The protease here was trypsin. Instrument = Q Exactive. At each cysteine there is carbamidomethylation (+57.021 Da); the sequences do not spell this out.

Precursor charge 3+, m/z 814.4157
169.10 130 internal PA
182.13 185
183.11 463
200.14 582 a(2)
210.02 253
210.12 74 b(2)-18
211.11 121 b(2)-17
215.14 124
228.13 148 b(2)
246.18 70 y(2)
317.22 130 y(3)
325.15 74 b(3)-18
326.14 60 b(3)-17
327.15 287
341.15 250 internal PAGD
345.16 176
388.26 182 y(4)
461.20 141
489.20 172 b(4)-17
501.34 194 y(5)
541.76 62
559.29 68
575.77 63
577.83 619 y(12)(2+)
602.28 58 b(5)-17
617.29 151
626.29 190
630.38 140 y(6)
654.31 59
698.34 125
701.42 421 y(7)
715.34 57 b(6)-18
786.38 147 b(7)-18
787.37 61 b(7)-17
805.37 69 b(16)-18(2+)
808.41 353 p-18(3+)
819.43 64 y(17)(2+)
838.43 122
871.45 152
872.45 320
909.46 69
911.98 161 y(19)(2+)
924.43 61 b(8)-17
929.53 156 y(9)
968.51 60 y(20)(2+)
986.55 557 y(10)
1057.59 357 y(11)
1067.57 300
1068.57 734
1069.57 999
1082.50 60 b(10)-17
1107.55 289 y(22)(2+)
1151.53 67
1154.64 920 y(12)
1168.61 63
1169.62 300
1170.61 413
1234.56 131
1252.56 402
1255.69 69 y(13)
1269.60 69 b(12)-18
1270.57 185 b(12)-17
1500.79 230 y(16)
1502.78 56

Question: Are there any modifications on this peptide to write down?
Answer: No modifications to list.

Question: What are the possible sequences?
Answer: QVDYINAHGTSTPAGDIAEIAAVK (almost certain)
Another precursor seems to contribute: ASWITPVPGGVGPMTR, 2+, precursor 813.43. Ions: 345.16 (b(3)), 559.29 (b(5)), 871.45 (y(9)), 1067.57 (y(11)), 1168.61 (y(12))